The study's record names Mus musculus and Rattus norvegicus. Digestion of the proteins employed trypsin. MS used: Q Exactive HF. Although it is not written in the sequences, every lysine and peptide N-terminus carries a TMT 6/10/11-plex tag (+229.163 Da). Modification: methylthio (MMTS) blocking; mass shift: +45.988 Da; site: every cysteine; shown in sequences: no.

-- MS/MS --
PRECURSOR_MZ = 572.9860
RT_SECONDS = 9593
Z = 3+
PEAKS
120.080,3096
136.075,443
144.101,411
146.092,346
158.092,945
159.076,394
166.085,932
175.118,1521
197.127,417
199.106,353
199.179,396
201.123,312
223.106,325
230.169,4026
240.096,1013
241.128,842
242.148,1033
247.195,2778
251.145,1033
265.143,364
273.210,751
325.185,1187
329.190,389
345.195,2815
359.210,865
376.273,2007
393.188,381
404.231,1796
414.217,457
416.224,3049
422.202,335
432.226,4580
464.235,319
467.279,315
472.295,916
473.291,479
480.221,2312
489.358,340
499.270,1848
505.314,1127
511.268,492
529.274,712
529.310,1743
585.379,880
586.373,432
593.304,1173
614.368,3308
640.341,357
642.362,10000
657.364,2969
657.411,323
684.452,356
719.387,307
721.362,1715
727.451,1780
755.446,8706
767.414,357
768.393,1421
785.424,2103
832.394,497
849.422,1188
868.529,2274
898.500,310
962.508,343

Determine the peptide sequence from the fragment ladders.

Since the precursor at m/z 572.9860 has charge 3+, its neutral mass is 1715.936 Da.

y series, reading in from the C-terminus, initial value water plus a proton (19.018):
y1 175.118: +156.100 = R
y3 393.188: +218.070 = a gap (could be A + M(+15.99), or M + S, in either order)
y4 480.221: +87.033 = S
y5 593.304: +113.083 = L/I
y6 721.362: +128.058 = Q
y7 849.422: +128.060 = Q
y8 962.508: +113.086 = L/I
MH+ - last y ion: 754.44 = a gap that this step does not resolve

b fragments, read from the N-terminus, starting with one proton (1.007):
b1 345.195: +344.188 = D with the terminal +229.16
b2 432.226: +87.031 = S
b3 529.274: +97.048 = P
b4 642.362: +113.088 = L/I
b5 755.446: +113.084 = L/I
b6 868.529: +113.083 = L/I

Partial sequence: DSPLLLQQLS[218.070 Da]R. Mass does not tell L from I, so L stands for either.

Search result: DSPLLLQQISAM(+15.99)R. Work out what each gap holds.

AM(+15.99) accounts for the 218.070 gap (calc. 218.073).
The peptide's calculated mass is 1715.944 Da.

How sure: very high
Ions assigned: 175.118 y1; 393.188 y3; 480.221 y4; 593.304 y5; 721.362 y6; 849.422 y7; 962.508 y8; 345.195 b1; 432.226 b2; 529.274 b3; 642.362 b4; 755.446 b5; 868.529 b6; 158.092 y1-NH3; 329.190 y3-CH4SO; 416.224 y4-CH4SO; 529.310 y5-CH4SO; 657.364 y6-CH4SO; 785.424 y7-CH4SO; 832.394 y7-NH3; 898.500 y8-CH4SO; 414.217 b2-H2O; 511.268 b3-H2O; 404.231 a2; 614.368 a4; 727.451 a5; 159.076 int SA; 201.123 int IS; 242.148 int LQ; 230.169 tag ion